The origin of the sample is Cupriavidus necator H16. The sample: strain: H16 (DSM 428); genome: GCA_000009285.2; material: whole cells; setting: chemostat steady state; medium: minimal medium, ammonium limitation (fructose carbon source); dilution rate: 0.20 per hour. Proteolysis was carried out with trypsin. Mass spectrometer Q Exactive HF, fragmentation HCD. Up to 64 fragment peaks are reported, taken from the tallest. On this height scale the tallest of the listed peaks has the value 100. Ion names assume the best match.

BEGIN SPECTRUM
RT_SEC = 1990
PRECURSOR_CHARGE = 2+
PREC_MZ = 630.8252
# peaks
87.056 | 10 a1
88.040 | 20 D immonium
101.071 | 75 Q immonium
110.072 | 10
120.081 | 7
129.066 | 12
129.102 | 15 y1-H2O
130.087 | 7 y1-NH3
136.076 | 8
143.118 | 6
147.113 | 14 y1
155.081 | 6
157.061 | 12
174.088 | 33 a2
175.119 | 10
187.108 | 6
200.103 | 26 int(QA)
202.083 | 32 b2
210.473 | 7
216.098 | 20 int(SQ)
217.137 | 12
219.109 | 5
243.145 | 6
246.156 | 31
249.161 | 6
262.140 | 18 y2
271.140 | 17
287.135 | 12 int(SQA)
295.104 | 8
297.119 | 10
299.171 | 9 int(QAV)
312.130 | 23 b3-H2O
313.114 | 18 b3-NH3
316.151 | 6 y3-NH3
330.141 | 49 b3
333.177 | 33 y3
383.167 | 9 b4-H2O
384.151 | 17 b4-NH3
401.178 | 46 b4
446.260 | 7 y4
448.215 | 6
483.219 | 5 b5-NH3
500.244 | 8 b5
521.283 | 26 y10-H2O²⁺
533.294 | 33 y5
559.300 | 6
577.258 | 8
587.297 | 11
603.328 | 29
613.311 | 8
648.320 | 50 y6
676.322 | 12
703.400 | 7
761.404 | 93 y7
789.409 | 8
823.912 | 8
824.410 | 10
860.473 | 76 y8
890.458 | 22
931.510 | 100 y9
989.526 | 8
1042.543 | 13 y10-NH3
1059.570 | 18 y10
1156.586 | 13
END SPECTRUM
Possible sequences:
* NSQAVIDSIADK | 99%
Matched intensity: 73%
Bond coverage: 10 of 11
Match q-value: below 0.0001
From protein: Small ribosomal subunit protein bS20 (rpsT, Q0K781)
Location: 53-64
Neutral mass: 1259.636 Da
Residues the ladder does not order: N1-S2